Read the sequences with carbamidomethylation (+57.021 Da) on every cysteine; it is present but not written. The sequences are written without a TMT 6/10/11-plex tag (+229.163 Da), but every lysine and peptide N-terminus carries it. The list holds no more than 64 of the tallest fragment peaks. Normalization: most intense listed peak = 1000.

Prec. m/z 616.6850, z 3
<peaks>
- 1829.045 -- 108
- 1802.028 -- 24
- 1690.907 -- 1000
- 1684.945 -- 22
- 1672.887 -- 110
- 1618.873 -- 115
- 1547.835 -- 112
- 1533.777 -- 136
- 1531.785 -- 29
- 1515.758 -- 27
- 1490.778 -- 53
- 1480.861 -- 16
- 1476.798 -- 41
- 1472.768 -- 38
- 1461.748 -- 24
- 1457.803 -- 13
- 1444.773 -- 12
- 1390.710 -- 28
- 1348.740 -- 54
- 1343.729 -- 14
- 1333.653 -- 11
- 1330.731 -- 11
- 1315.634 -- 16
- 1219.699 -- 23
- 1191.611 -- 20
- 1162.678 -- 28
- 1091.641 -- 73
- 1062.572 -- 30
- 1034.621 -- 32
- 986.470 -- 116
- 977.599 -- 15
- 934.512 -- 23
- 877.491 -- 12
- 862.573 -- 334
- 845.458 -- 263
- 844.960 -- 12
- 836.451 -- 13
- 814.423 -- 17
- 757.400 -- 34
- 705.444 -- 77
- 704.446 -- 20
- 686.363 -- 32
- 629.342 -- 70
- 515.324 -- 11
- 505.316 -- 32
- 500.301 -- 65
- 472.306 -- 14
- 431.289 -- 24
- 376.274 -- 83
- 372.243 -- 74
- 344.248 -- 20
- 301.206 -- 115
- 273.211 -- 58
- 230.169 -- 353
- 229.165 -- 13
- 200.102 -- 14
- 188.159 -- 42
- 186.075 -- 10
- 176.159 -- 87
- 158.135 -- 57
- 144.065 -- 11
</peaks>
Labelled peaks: 230.169 is cleaved tag, 273.211 is a1, 301.206 is b1, 344.248 is a2, 372.243 is b2, 376.274 is y1, 472.306 is a3, 500.301 is b3, 505.316 is y2, 629.342 is b4, 686.363 is b5, 757.400 is b6, 814.423 is b7, 862.573 is y3, 977.599 is y4, 986.470 is b9, 1034.621 is y5, 1091.641 is y6, 1162.678 is y7, 1219.699 is y8, 1330.731 is y9-H2O, 1343.729 is b10, 1348.740 is y9, 1444.773 is a11, 1472.768 is b11, 1476.798 is y10, 1547.835 is y11
Call: AAQEGAGGDKEK [99%]
PTMs: only the fixed ones; Formula: C70[13C]12H137N18[15N]3O26; Monoisotopic mass: 1847.0357 Da; Intensity explained: 43%; Bonds covered: 11 of 11; Residues the ladder does not order: none

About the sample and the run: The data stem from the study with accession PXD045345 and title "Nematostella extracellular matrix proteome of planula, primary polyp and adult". The sample was sourced from Nematostella vectensis. Recorded for this sample: material: decellularized mesoglea (extracellular matrix). Digestion protease: trypsin. Acquired on Q Exactive.